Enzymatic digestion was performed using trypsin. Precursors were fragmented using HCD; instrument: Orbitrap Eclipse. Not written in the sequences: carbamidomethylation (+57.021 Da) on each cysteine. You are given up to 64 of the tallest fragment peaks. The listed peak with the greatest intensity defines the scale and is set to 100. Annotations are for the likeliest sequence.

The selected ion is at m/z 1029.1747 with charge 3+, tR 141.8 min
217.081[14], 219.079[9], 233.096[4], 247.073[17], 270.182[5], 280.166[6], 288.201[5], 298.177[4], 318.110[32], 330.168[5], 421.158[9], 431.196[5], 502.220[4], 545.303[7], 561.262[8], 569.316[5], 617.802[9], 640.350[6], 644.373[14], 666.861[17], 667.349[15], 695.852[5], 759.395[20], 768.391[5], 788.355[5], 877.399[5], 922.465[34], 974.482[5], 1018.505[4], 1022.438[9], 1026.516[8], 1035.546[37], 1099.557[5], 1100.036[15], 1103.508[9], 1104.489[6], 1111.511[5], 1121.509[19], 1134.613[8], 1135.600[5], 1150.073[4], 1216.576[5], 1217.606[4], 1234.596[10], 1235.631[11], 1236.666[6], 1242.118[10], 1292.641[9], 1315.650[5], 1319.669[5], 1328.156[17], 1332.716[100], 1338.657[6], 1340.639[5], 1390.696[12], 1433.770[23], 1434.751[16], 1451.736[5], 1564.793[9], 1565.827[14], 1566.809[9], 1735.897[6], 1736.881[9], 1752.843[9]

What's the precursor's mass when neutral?
M = (m/z − 1.00728) × 3 = 3084.502 Da.

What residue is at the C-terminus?
Arginine, written R.

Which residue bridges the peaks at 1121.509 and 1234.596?
The peaks are 113.087 apart, matching leucine or isoleucine (L/I) with residue mass 113.084.

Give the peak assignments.
y2 +LR = 288.201; y4 +QE = 545.303; y5 +V = 644.373; y6 +D = 759.395; y7 +Y = 922.465; y8 +L = 1035.546; y9 +V = 1134.613; y11 +PT = 1332.716; y11++ = 666.861; y12 +T = 1433.770; y13 +M = 1564.793; y15 +GM = 1752.843; b2 +SE = 217.081; b3 +L = 330.168; b9 = 1022.438; b10 +V = 1121.509; b11 +I = 1234.596; b13 +VG = 1390.696; y8-NH3 = 1018.505; y17-NH3++ = 974.482; b10-H2O = 1103.508; b10-NH3 = 1104.489; b11-H2O = 1216.576; b12-H2O = 1315.650; int(MT) = 233.096; int(IVG) = 270.182; int(PTV-H2O) = 280.166; int(PTV) = 298.177; int(GMMT) = 421.158; int(MTPT) = 431.196

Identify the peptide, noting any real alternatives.
SELSSNFEQVIVGMMTPTVLYDVQELR (very high)